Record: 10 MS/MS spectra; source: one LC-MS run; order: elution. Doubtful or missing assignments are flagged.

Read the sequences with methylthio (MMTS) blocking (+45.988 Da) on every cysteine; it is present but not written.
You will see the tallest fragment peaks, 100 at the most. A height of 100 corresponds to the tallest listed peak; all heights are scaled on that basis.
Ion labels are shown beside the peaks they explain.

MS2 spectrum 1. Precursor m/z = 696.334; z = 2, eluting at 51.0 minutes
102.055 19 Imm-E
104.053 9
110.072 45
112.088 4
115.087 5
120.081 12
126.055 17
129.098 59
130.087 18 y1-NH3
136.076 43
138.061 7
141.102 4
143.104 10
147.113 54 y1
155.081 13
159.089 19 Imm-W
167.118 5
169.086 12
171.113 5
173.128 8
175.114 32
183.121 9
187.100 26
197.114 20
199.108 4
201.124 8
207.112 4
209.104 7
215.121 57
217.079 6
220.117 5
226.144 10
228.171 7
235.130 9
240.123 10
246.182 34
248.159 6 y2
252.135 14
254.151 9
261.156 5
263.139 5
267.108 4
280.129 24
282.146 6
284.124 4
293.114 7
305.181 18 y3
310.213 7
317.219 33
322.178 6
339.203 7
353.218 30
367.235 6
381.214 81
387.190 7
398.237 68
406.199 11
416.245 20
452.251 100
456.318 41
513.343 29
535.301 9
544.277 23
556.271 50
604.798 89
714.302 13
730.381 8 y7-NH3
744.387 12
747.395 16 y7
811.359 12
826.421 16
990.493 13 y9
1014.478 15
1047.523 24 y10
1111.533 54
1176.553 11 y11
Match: VDEGGWNTVQGTK picked at isotope +1
Reliability: 0.90
PTMs: none; Elemental formula: C59H91N17O22; Matched intensity: 13%; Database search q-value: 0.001; Observed mass: 1390.653 Da (M+1 peak)

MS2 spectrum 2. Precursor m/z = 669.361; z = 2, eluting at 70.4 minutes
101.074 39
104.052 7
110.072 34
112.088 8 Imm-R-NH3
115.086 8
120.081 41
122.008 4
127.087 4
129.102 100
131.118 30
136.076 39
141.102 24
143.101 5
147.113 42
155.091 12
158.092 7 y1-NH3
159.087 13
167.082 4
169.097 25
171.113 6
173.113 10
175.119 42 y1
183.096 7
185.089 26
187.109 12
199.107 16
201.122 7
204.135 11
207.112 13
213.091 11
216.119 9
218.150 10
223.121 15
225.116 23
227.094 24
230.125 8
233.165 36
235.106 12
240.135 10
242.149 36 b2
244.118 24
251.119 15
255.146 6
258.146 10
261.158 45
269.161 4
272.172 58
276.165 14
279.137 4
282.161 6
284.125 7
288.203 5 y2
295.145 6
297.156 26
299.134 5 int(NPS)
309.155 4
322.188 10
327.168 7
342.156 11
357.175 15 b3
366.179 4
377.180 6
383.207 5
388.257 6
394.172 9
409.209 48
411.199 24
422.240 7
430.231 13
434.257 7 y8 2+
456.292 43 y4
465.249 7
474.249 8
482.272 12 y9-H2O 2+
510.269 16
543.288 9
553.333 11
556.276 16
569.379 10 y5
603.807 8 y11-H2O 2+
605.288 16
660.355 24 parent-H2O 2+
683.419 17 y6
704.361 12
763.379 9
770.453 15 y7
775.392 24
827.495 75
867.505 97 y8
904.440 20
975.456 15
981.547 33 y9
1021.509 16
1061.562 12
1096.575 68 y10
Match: LQDNPSNLPALR
Reliability: 0.99
PTMs: none; Elemental formula: C57H96N18O19; Matched intensity: 25%; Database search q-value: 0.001; Observed mass: 1336.707 Da

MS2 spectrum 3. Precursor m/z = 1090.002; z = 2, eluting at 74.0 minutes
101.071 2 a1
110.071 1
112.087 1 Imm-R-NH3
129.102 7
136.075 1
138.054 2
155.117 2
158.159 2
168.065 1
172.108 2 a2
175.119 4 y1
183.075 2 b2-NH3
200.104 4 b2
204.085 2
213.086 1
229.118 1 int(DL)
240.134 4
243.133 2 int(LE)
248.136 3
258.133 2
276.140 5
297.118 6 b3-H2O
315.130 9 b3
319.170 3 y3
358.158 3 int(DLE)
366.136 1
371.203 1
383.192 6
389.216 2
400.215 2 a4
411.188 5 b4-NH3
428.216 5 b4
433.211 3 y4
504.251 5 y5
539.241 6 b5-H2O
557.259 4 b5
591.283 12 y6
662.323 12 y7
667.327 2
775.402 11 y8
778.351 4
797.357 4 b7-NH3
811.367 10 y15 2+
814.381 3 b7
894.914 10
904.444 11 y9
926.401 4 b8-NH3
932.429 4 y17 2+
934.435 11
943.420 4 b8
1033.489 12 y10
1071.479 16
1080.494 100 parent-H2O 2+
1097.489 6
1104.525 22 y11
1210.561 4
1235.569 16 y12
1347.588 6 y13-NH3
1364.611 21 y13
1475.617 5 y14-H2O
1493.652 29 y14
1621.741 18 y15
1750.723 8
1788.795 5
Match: QADLEKEEMAEELASANSGR picked at isotope +1
Reliability: 0.99
PTMs: none; Elemental formula: C87H144N26O37S; Matched intensity: 77%; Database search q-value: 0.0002; Observed mass: 2177.989 Da (M+1 peak)

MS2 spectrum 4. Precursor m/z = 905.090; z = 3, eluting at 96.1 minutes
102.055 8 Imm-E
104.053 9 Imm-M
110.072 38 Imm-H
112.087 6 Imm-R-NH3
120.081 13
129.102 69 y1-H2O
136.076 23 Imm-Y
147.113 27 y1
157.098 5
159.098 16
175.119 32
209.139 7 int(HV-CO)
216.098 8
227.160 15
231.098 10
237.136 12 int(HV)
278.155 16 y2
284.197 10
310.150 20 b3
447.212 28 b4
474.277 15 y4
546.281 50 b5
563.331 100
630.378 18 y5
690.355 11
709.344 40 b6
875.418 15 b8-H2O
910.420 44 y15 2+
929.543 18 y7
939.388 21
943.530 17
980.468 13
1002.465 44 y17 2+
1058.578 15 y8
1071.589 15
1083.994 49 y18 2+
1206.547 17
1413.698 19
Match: ATHHVYPSPTSMDDDEWLRPVMK picked at isotope +1
Reliability: 0.99
PTMs: none; Elemental formula: C119H178N32O37S2; Matched intensity: 64%; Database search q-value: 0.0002; Observed mass: 2712.248 Da (M+1 peak)

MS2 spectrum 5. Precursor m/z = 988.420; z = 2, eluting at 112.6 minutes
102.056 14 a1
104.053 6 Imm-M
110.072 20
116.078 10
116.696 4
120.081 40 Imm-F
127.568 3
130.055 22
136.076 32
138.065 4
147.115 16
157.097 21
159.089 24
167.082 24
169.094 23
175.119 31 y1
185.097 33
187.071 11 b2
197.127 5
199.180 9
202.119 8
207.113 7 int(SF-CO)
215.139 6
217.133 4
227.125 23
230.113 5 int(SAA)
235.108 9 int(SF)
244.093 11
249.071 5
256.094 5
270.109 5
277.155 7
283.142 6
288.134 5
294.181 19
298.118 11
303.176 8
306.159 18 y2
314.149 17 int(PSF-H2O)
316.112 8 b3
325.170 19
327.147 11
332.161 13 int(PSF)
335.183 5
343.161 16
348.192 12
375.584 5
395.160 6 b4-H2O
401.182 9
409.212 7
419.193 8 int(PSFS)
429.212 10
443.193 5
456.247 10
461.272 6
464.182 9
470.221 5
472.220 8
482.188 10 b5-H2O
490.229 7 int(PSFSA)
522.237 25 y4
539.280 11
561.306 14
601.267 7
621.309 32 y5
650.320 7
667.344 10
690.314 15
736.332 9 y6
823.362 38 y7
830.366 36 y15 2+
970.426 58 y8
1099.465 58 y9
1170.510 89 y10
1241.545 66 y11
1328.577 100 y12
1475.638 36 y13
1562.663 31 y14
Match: EGEPSFSAAEFSDVSEMR picked at isotope +1
Reliability: 0.99
PTMs: none; Elemental formula: C83H123N21O33S; Matched intensity: 58%; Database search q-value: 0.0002; Observed mass: 1974.825 Da (M+1 peak)

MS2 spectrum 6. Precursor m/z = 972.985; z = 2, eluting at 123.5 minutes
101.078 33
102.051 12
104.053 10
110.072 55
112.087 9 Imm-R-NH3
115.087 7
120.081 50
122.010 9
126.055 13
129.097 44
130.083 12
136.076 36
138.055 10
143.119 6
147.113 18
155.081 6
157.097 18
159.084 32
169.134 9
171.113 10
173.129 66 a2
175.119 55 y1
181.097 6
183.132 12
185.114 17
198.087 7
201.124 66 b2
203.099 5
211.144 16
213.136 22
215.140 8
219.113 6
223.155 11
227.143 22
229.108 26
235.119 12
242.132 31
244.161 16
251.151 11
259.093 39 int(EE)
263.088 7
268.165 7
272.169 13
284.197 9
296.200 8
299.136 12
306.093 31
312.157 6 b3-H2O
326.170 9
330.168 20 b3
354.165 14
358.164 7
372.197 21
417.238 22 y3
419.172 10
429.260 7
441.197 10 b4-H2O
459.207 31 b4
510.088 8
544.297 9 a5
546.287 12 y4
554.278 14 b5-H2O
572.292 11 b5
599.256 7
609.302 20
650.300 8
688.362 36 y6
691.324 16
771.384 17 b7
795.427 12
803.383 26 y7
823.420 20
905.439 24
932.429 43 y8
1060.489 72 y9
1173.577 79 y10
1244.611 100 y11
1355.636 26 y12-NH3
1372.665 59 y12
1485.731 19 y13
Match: TVEELQALQEDAAEIER picked at isotope +1
Reliability: 0.99
PTMs: none; Elemental formula: C81H134N22O33; Matched intensity: 49%; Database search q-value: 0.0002; Observed mass: 1943.955 Da (M+1 peak)

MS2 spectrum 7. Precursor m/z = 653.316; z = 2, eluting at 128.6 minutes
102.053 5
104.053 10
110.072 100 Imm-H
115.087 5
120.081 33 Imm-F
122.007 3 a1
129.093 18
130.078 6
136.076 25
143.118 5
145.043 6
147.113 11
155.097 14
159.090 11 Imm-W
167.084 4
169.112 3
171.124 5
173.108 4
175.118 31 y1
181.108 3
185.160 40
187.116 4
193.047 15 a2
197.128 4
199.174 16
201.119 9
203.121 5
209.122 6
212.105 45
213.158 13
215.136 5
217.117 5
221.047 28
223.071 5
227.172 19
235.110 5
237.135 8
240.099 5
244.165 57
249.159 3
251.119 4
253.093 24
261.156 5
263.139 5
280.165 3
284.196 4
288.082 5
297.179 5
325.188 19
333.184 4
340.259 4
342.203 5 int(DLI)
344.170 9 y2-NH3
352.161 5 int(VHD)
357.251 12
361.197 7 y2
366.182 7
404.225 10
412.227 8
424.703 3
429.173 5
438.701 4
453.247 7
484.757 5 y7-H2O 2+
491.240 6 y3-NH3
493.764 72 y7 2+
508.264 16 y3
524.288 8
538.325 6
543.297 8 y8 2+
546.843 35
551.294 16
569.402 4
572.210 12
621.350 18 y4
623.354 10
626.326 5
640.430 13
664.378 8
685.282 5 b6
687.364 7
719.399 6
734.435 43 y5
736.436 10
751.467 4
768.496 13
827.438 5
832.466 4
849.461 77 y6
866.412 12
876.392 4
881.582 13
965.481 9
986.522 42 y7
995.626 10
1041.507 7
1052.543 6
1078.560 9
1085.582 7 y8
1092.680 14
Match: CAVHDLIFWR
Reliability: 0.99
PTMs: only the fixed ones; Elemental formula: C60H88N16O13S2; Matched intensity: 39%; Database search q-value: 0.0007; Observed mass: 1304.617 Da

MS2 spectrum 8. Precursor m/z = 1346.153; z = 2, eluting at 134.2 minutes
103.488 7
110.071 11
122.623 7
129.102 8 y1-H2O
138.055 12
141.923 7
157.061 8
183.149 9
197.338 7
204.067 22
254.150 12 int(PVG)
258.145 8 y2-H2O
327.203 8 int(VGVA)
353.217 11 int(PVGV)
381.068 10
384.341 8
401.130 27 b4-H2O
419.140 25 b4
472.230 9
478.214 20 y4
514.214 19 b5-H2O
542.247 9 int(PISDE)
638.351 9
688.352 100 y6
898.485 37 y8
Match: SDDTLPVGVAVDYTNNMPIPISDEK picked at isotope +1
Reliability: 0.60
Competing matches: something unlisted - 0.40
Observed mass: 2690.291 Da (M+1 peak)

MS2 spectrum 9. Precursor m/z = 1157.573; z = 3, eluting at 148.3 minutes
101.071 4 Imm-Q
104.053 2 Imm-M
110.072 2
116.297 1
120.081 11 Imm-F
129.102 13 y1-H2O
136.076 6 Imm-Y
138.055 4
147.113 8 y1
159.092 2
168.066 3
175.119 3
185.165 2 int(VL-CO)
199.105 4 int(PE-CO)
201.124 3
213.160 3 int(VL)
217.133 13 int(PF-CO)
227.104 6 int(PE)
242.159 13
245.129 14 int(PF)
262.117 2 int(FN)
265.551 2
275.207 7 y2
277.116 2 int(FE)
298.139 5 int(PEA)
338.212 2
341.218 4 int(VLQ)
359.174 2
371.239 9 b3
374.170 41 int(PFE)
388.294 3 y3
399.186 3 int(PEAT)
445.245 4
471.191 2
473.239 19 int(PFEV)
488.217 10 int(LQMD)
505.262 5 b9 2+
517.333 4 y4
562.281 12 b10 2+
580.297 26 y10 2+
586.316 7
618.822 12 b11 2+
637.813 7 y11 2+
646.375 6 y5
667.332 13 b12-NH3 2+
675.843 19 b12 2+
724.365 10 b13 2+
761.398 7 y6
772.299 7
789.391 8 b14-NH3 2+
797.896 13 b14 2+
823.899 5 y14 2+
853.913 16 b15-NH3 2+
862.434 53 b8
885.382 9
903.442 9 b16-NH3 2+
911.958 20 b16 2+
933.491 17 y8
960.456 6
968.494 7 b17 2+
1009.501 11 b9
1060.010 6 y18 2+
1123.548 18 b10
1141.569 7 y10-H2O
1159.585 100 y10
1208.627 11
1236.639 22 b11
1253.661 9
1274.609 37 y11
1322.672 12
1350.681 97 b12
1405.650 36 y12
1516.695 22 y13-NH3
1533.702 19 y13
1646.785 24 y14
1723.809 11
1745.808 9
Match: LTRPGSSYFNLNPFEVLQMDPEATDEEIKK picked at isotope +2
Reliability: 0.99
PTMs: none; Elemental formula: C154H238N38O51S; Matched intensity: 87%; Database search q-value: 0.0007; Observed mass: 3469.697 Da (M+2 peak)

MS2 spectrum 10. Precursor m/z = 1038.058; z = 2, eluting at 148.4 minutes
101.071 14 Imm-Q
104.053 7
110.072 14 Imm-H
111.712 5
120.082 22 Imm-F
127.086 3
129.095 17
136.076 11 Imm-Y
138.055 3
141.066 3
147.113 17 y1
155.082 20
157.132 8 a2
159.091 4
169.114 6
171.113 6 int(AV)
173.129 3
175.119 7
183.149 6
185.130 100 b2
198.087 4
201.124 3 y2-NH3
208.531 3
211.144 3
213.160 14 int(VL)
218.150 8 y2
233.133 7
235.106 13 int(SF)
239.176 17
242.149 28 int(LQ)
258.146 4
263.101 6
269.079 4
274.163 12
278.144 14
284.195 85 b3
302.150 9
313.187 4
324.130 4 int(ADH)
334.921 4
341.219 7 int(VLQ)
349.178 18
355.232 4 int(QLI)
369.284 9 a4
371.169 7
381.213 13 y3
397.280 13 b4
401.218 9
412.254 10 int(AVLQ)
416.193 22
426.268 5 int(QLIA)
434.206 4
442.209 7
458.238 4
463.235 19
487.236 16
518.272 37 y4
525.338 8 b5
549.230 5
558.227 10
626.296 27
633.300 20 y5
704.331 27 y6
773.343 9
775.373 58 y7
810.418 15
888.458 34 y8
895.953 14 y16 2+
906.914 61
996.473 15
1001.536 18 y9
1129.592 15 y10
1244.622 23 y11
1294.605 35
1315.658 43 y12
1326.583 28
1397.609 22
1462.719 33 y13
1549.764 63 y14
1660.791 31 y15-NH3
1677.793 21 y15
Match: IAVLQSFADQLIAADHYAK picked at isotope +1
Reliability: 0.99
PTMs: none; Elemental formula: C95H148N24O28; Matched intensity: 63%; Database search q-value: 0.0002; Observed mass: 2074.101 Da (M+1 peak)

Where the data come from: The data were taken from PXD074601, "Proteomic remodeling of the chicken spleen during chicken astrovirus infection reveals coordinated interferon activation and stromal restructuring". The specimen is from Gallus gallus. Sample conditions: strain: specific-pathogen-free White Leghorn; material: spleen; time: 4 days post-infection. Cleaved with trypsin. Acquisition instrument: Q Exactive.